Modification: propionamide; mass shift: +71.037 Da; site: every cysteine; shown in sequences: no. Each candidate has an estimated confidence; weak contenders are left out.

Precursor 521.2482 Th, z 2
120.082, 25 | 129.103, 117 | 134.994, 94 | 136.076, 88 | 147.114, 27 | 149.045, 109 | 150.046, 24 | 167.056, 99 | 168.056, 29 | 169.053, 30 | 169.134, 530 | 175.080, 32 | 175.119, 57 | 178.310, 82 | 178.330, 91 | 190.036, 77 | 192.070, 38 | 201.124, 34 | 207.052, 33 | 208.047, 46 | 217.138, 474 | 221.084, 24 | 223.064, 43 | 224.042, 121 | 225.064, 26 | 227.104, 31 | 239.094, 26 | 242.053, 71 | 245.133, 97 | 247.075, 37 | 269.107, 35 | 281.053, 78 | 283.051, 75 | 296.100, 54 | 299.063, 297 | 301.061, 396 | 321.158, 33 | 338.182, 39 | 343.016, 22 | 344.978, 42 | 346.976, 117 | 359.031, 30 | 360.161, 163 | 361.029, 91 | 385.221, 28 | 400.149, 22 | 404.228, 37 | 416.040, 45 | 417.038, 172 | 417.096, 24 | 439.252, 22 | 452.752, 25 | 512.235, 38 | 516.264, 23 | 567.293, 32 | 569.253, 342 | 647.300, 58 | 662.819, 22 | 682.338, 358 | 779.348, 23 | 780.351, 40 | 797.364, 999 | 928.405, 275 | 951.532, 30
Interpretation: LMDLGCYR
Assignment confidence: 99%
Theoretical neutral mass: 1040.4783 Da
Error: +3.4 ppm
Share of listed intensity explained: 45%
Order taken from the database: none
Matched peaks:
120.082, 25 [none] | 129.103, 117 [none] | 134.994, 94 [none] | 136.076, 88 [imm Y] | 147.114, 27 [none] | 149.045, 109 [none] | 150.046, 24 [none] | 167.056, 99 [none] | 168.056, 29 [none] | 169.053, 30 [none] | 169.134, 530 [none] | 175.080, 32 [none] | 175.119, 57 [y1] | 178.310, 82 [none] | 178.330, 91 [none] | 190.036, 77 [none] | 192.070, 38 [none] | 201.124, 34 [none] | 207.052, 33 [none] | 208.047, 46 [none] | 217.138, 474 [a2] | 221.084, 24 [none] | 223.064, 43 [none] | 224.042, 121 [none] | 225.064, 26 [none] | 227.104, 31 [none] | 239.094, 26 [none] | 242.053, 71 [none] | 245.133, 97 [b2] | 247.075, 37 [MD internal] | 269.107, 35 [none] | 281.053, 78 [none] | 283.051, 75 [none] | 296.100, 54 [none] | 299.063, 297 [none] | 301.061, 396 [none] | 321.158, 33 [y2-17] | 338.182, 39 [y2] | 343.016, 22 [none] | 344.978, 42 [none] | 346.976, 117 [none] | 359.031, 30 [none] | 360.161, 163 [b3] | 361.029, 91 [none] | 385.221, 28 [none] | 400.149, 22 [none] | 404.228, 37 [none] | 416.040, 45 [none] | 417.038, 172 [none] | 417.096, 24 [none] | 439.252, 22 [none] | 452.752, 25 [none] | 512.235, 38 [y3] | 516.264, 23 [none] | 567.293, 32 [none] | 569.253, 342 [y4] | 647.300, 58 [none] | 662.819, 22 [none] | 682.338, 358 [y5] | 779.348, 23 [y6-18] | 780.351, 40 [none] | 797.364, 999 [y6] | 928.405, 275 [y7] | 951.532, 30 [none]

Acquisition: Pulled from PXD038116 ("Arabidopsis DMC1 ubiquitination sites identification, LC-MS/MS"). The sample: organism: Arabidopsis thaliana; material: recombinant DMC1 protein purified from Escherichia coli; treatment: in vitro ubiquitination assay. The proteins had been digested by trypsin. The peptides were measured on Orbitrap Fusion Lumos.